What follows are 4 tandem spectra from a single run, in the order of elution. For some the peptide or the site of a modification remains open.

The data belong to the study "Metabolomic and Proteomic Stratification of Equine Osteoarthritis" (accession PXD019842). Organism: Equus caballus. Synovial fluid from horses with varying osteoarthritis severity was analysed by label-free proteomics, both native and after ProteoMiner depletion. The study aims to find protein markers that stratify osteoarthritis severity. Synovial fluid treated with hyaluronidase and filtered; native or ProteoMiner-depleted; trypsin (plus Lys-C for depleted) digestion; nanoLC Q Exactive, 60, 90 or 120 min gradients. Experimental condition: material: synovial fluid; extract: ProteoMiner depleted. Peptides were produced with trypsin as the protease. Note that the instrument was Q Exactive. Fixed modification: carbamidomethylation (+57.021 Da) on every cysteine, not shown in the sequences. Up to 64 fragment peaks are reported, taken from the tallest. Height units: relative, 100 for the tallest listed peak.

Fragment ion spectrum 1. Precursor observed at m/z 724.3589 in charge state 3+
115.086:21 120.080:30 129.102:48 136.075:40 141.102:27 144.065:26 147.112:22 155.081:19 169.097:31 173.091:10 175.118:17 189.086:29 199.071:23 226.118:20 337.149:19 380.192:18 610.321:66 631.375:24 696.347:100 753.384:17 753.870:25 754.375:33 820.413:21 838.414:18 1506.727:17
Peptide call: unknown

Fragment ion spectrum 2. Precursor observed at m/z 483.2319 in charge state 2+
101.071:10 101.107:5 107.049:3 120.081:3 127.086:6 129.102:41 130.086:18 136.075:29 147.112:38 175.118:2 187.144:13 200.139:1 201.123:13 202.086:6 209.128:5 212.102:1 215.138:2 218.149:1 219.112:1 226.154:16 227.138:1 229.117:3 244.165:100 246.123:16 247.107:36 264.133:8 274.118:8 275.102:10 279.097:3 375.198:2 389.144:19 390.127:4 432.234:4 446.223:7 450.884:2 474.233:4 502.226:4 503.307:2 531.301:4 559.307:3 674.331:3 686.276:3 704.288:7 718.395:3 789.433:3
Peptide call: QYDISDPK (fairly high)
Mass error: -1.0 ppm | Cleavages seen: 5 of 7 | Protein's organism: Equus caballus | Order taken from the database: Q1-Y2, S5-D6
Peak assignments:
147.112  y1
244.165  y2
446.223  y4
559.307  y5
674.331  y6
129.102  y1-H2O
130.086  y1-NH3
226.154  y2-H2O
227.138  y2-NH3
274.118  b2-H2O
275.102  b2-NH3
389.144  b3-H2O
390.127  b3-NH3
502.226  b4-H2O
704.288  b6-H2O
101.071  a1
264.133  a2
201.123  IS internal
229.117  DI internal
279.097  YD internal
101.107  K immonium
136.075  Y immonium

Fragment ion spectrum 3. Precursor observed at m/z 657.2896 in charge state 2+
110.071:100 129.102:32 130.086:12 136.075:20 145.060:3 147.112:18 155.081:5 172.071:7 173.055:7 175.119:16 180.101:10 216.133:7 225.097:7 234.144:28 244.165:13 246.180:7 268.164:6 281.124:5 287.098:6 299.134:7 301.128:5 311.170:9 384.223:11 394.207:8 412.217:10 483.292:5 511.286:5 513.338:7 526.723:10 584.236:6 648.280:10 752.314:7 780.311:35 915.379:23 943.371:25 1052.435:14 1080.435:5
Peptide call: not identified

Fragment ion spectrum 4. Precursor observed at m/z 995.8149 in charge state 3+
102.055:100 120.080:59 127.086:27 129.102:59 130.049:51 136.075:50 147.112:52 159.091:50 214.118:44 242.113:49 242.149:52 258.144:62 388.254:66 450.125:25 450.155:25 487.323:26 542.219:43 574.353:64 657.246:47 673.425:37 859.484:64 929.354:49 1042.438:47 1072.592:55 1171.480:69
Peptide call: (ac)-SEPGSGGGEDGSAGLEVSAVQNVADVSVLQK (fairly high)
Mass error: +0.6 ppm | Cleavages seen: 8 of 30 | Protein's organism: Equus caballus | Order taken from the database: E2-Q21, N22-V23, A24-D25, L29-Q30
Peak assignments:
147.112  y1
388.254  y3
487.323  y4
574.353  y5
673.425  y6
859.484  y8
1072.592  y10
130.049  b1
129.102  y1-H2O
258.144  y2-NH3
102.055  a1
214.118  NV internal
242.113  PGS internal
242.149  LQ internal